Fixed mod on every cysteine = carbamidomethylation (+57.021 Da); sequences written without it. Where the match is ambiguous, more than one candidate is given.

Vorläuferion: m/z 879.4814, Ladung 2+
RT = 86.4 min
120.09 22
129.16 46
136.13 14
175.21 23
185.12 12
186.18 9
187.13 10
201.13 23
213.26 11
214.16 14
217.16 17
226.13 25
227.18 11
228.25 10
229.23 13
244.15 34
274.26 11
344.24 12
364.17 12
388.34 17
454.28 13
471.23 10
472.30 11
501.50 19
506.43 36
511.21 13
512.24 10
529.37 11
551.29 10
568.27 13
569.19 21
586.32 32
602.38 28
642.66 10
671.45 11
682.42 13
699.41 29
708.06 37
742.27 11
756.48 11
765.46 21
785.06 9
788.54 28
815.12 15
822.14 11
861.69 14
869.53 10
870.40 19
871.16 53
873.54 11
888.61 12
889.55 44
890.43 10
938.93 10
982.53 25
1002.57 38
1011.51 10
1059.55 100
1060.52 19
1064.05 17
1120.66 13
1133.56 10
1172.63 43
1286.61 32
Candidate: DLDKNLGLTWTLNVR [0.99]
Theoretical neutral mass: 1756.9472 Da
Bond coverage: 14 of 14
Protein: Putative major capsid protein (SPN3US_0075, G5DEG8)
Observed mass: 1756.948 Da
Residues the ladder does not order: none
Ions assigned: y1 +R (175.21); y2 +V (274.26); y3 +N (388.34); y4 +L (501.50); y5 +T (602.38); y6 +W (788.54); y7 +T (889.55); y8 +L (1002.57); y9 +G (1059.55); y10 +L (1172.63); y11 +N (1286.61); y12^2+ +K (708.06); y13^2+ +D (765.46); y14^2+ +L (822.14); b2 +DL (229.23); b3 +D (344.24); b4 +K (472.30); b5 +N (586.32); b6 +L (699.41); b7 +G (756.48); b8 +L (869.53); b4-H2O (454.28); b5-H2O (568.27); b5-NH3 (569.19); b6-NH3 (682.42); a2 (201.13); a6 (671.45); precursor-H2O^2+ (870.40); y7 13C (890.43); y9 13C (1060.52)

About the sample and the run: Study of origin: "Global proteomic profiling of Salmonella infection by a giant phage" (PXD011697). Origin (species): Salmonella phage SPN3US. Experimental condition: material: cells; medium: M9CA medium with glucose. The digesting enzyme was trypsin. Data acquired on Orbitrap Fusion Lumos. Fragments were measured at unit resolution, so match them within 0.5 m/z.